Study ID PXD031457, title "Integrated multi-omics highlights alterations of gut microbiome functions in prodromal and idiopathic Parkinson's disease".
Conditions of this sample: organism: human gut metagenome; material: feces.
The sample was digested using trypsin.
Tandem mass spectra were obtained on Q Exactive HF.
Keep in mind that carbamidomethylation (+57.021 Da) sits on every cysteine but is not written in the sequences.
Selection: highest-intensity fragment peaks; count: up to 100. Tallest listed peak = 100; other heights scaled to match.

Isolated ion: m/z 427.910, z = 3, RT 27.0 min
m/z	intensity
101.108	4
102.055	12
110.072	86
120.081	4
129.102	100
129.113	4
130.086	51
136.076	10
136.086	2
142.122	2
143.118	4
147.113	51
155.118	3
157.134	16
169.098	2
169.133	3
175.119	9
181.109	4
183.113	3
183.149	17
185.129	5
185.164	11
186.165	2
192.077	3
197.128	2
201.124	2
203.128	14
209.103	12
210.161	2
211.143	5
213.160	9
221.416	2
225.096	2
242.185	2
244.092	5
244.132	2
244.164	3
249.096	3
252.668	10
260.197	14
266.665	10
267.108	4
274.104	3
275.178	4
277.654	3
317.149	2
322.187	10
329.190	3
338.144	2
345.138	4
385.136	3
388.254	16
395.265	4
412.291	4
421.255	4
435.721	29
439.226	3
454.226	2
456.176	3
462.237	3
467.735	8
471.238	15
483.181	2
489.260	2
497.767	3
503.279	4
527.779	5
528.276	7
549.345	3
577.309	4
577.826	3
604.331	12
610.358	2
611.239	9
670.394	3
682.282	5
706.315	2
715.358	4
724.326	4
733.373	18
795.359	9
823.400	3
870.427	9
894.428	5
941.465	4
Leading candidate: KVLAHETDGALK [almost certain, 99%]
Mods: none
Formula: C56H96N16O18
Intensity explained: 77%
Bonds covered: 10 of 11
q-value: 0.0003
Residues whose order the peaks leave open: G9-A10
Fragment matches:
ion	m/z
y1	147.113
y2	260.197
y4	388.254
y5	503.279
y6	604.331
y7	733.373
y8	870.427
y8++	435.721
y9	941.465
y9++	471.238
y10++	527.779
y11++	577.309
b4	412.291
b5	549.345
b5++	275.178
y1-H2O	129.102
y1-NH3	130.086
y2-H2O	242.185
y7-H2O	715.358
y9-H2O++	462.237
b2-H2O	210.161
b2-NH3	211.143
b4-NH3	395.265
b5-NH3++	266.665
b8-NH3++	439.226
b9-NH3++	467.735
a1	101.108
LA-CO internal	157.134
AH-CO internal	181.109
LA internal	185.129
VL-CO internal	185.164
AH internal	209.103
VL internal	213.160
DGA internal	244.092
HE-H2O internal	249.096
HE internal	267.108
TDG internal	274.104
LAH internal	322.187
AHE internal	338.144
TDGA internal	345.138
VLAH internal	421.255
HETD internal	483.181
Imm-E	102.055
Imm-H	110.072
VL-CO internal iso1	186.165